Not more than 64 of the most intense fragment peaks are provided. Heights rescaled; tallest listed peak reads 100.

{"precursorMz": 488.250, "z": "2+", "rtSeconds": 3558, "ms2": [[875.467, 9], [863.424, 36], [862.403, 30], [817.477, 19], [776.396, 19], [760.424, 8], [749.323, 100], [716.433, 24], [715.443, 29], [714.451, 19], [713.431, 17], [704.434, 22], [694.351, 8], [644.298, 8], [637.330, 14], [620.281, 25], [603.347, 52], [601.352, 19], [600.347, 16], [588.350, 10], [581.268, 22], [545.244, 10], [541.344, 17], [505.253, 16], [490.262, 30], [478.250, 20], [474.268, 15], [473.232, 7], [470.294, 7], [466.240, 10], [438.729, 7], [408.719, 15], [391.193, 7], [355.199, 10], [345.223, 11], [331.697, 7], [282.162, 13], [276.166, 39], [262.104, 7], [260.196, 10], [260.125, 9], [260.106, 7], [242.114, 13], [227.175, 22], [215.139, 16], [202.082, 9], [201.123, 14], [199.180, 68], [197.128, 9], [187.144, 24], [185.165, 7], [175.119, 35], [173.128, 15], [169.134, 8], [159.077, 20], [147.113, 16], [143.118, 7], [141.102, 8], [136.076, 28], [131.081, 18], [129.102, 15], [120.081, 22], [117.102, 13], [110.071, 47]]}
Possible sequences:
#1 LLEDC(cam)GLR (99%)
Molecular formula: C40H70N12O14S
Matched intensity: 25%
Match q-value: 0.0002
Fragment matches:
m/z 749.323: y6
m/z 199.180: a2
m/z 175.119: y1
m/z 862.403: y7
m/z 620.281: y5
m/z 227.175: b2
m/z 505.253: y4
m/z 345.223: y3
Another precursor seems to contribute: SATLIVDTR/2 at m/z 488.28, with b2 159.077, b3 260.125, y2 276.166, y3 391.193, y4 490.262, y5 603.347, y6 716.433, y7 817.477

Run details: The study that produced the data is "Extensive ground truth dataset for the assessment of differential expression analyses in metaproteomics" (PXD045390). Peptides were produced with trypsin as the protease. MS2 spectra: HCD, acquired on Orbitrap Exploris 480.